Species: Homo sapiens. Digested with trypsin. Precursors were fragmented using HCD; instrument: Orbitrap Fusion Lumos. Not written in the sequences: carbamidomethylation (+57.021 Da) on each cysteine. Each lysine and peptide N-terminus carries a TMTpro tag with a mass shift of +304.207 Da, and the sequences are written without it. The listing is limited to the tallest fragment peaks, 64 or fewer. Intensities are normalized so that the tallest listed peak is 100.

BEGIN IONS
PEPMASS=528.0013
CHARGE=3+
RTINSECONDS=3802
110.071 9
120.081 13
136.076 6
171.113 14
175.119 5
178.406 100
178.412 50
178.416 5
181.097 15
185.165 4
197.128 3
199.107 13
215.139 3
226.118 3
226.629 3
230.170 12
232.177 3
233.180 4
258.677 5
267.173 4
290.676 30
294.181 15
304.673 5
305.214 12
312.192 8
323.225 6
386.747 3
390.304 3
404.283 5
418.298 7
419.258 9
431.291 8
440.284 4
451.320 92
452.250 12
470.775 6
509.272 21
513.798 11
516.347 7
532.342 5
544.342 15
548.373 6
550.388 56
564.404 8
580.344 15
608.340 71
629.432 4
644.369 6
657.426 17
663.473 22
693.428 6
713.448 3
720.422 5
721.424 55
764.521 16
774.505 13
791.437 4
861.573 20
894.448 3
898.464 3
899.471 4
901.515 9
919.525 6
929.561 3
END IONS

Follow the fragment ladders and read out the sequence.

Precursor m/z 528.0013 at 3+ works out to 1580.982 Da neutral mass.

y series | from C-terminus | start H2O + H+ (19.018):
y1 451.320: +432.302 = K(+304.21)
y2 550.388: +99.068 = V
y3 663.473: +113.085 = L/I
y4 764.521: +101.048 = T
y5 861.573: +97.052 = P
Gap between the last y ion and the whole peptide (MH+): 720.42 = unidentified residues

b ladder (N-terminus first), start = proton (1.007):
b1 452.250: +451.243 = M(+15.99) with the terminal +304.21
b2 509.272: +57.022 = G
b3 608.340: +99.068 = V
b4 721.424: +113.084 = L/I
b6 919.525: +198.101 = a gap that may be P + T (this step gives no order)
Difference between MH+ less water and the last b ion: 644.45 = unidentified residues

The spectrum is assigned to M[Oxidation]GVIPTLVK, calculated mass 1580.982 Da. The ladders do not distinguish L from I.

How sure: 0.99
Fragment matches: y1 (451.320) | y2 (550.388) | y3 (663.473) | y4 (764.521) | y5 (861.573) | y5^2 (431.291) | b1 (452.250) | b2 (509.272) | b3 (608.340) | b4 (721.424) | b6 (919.525) | b3-64 (544.342) | b4-64 (657.426) | b6-18 (901.515) | a3 (580.344) | a4 (693.428) | int. PT-28 (171.113) | int. PT-18 (181.097) | int. TL-18 (197.128) | int. PT (199.107) | int. TL (215.139) | int. IPT-18 (294.181) | int. IPT (312.192) | cleaved tag (305.214)